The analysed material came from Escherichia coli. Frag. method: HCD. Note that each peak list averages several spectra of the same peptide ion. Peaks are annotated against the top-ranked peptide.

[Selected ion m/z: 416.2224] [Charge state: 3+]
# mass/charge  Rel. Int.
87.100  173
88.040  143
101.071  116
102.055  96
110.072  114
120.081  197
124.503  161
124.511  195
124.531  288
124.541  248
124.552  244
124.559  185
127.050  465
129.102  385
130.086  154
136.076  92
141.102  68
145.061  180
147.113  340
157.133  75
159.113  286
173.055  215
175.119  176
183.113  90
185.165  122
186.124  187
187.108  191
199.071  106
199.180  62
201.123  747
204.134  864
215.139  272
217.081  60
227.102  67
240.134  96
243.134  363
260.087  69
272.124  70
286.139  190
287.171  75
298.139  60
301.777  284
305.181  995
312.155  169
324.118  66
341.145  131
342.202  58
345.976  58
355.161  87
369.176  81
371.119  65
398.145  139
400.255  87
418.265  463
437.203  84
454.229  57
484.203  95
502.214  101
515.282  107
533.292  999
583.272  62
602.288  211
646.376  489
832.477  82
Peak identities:
88.04  imm D
102.06  imm E
129.10  y1-18
130.09  y1-17
145.06  a2
147.11  y1
173.06  b2
186.12  y2-18
187.11  y2-17
199.07  int(ES-18)
201.12  y4-17^2
204.13  y2
215.14  int(LT)
217.08  int(ES)
243.13  int(LE)
286.14  b3
287.17  y3-18
305.18  y3
342.20  int(LDL)
400.26  y4-18
418.27  y4
484.20  b5-18
502.21  b5
515.28  y5-18
533.29  y5
583.27  b6-18
646.38  y6
832.48  y8
Likeliest peptide: GDLESVLDLTGK (99%)
Modified residues: none | Theoretical neutral mass: 1245.6452 Da | Protein's organism: Escherichia coli | Stretches of unproven order: G1-D2